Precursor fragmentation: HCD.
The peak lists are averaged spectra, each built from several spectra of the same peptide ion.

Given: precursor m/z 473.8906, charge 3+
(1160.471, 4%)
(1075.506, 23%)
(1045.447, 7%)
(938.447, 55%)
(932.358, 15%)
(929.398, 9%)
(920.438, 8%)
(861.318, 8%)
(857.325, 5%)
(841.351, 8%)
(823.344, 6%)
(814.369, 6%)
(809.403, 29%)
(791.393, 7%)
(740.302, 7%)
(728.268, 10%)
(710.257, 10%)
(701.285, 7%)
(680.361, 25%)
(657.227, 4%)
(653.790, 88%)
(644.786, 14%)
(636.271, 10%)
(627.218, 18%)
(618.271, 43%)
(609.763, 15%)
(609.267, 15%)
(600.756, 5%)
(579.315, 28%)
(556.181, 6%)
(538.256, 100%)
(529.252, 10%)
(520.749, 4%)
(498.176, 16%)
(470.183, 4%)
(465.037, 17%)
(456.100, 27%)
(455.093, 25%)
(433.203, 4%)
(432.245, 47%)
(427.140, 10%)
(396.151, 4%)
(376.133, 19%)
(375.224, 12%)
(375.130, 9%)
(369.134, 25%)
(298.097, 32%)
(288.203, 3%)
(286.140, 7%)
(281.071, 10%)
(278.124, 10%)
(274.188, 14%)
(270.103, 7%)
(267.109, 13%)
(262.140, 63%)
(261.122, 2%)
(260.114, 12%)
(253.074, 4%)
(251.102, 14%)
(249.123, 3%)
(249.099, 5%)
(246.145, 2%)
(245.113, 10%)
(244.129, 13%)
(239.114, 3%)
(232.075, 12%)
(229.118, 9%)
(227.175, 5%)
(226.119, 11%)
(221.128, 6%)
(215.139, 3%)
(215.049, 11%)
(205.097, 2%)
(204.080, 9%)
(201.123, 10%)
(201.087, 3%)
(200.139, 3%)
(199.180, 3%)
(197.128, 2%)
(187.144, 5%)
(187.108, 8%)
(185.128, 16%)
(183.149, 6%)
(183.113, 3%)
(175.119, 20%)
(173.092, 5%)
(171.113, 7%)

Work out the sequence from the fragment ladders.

The precursor m/z of 473.8906 at charge 3+ translates to a neutral mass of 1418.650 Da.

y series (read from the C-terminus; start 19.018, water plus a proton):
y2 262.140: +243.122 = a gap (could be D + K, or R + S, in either order)
y3 375.224: +113.084 = L/I
y4 432.245: +57.021 = G
y5 579.315: +147.070 = F
y6 680.361: +101.046 = T
y7 809.403: +129.042 = E
y8 938.447: +129.044 = E
y9 1075.506: +137.059 = H
Remaining mass between the last y ion and MH+: 344.15 = a gap that this step does not resolve

The b ladder begins at 1.007 (a proton) and is read from the N-terminus:
b2 185.128: +184.121 = a gap (could be A + L/I, in either order)
b(n) 740.302: +555.174 = a gap that this step does not resolve
b(n) 841.351: +101.049 = T
b(n) 1045.447: +204.096 = a gap (could be F + G, in either order)
Taking water and the last b ion from MH+ leaves 356.20 = a gap that this step does not resolve

The complement of y 1075.506 lies 160.03 from b 185.128: a gap (could be C + G, in either order)

Reading, N- to C-terminus: [184.121][160.03]HEETFGL[243.122] (unresolved stretches are given as masses). Leu and Ile weigh the same, so both are written L.

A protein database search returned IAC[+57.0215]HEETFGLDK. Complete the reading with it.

184.121 = IA (calculated 184.121)
160.03 = C[+57.0215] (calculated 160.031)
243.122 = DK (calculated 243.122)
Whole peptide: calculated 1418.650 Da, measured 1418.650.

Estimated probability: 99%
Peak labels: 538.256 is y9²⁺; 653.790 is y11²⁺; 262.140 is y2; 938.447 is y8; 432.245 is y4; 618.271 is y10²⁺; 298.097 is int(C[+57.0215]H); 809.403 is y7; 579.315 is y5; 369.134 is int(AC[+57.0215]H); 680.361 is y6; 1075.506 is y9; 498.176 is int(AC[+57.0215]HE); 185.128 is b2; 609.763 is y10-NH3²⁺; 609.267 is y10-H2O²⁺; 644.786 is y11-H2O²⁺; 244.129 is y2-H2O; 267.109 is int(HE); 232.075 is int(AC[+57.0215]); 375.224 is y3; 245.113 is y2-NH3; 201.123 is int(LD-CO); 427.140 is int(C[+57.0215]HE); 529.252 is y9-H2O²⁺; 204.080 is int(AC[+57.0215]-CO); 229.118 is int(LD); 841.351 is b7; 920.438 is y8-H2O; 791.393 is y7-H2O; 270.103 is int(C[+57.0215]H-CO); 740.302 is b6; 286.140 is int(GLD); 171.113 is int(GL); 1045.447 is b9; 556.181 is int(C[+57.0215]HEE); 823.344 is b7-H2O; 221.128 is int(TF-CO); 249.099 is int(HE-H2O); 433.203 is int(FGLD); 396.151 is int(HEE); 239.114 is int(HE-CO); 249.123 is int(TF); 205.097 is int(FG)